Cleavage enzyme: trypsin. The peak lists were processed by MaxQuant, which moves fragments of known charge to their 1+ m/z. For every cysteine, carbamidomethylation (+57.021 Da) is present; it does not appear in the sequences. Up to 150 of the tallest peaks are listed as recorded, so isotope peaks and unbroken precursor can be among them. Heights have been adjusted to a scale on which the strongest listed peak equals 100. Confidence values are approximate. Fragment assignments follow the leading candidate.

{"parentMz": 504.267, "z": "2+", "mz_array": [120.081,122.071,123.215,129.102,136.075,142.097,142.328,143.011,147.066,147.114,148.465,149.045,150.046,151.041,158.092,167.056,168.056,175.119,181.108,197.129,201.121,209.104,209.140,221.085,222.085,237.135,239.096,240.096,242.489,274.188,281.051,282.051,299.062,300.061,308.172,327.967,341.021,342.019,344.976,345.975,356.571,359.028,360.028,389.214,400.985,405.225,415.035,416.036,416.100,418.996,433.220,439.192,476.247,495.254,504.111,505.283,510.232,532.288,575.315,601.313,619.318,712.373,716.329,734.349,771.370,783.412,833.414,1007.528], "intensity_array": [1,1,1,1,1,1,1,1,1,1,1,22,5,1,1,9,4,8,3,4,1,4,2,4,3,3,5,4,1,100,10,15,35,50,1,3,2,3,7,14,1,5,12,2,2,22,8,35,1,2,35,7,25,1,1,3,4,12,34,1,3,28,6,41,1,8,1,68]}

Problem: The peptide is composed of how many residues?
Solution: A total of 9 residues.

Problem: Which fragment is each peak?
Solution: 175.119 = y1; 274.188 = y2; 389.214 = y3; 476.247 = y4; 575.315 = y5; 712.373 = y6; 783.412 = y7; 433.220 = b4; 532.288 = b5; 619.318 = b6; 734.349 = b7; 833.414 = b8; 158.092 = y1-NH3; 601.313 = b6-H2O; 197.129 = a2; 405.225 = a4; 1007.528 = prec; 181.108 = internal AH-CO; 209.104 = internal AH; 209.140 = internal HV-CO; 237.135 = internal HV; 308.172 = internal AHV; 439.192 = internal HVSD

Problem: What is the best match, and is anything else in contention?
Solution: [Gln->pyro-Glu]-QIAHVSDVR
Est. probability: 99%
Runners-up: none

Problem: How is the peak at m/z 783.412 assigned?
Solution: The ion at m/z 783.412 is y7, corresponding to the last 7 residues (AHVSDVR), charge 1+.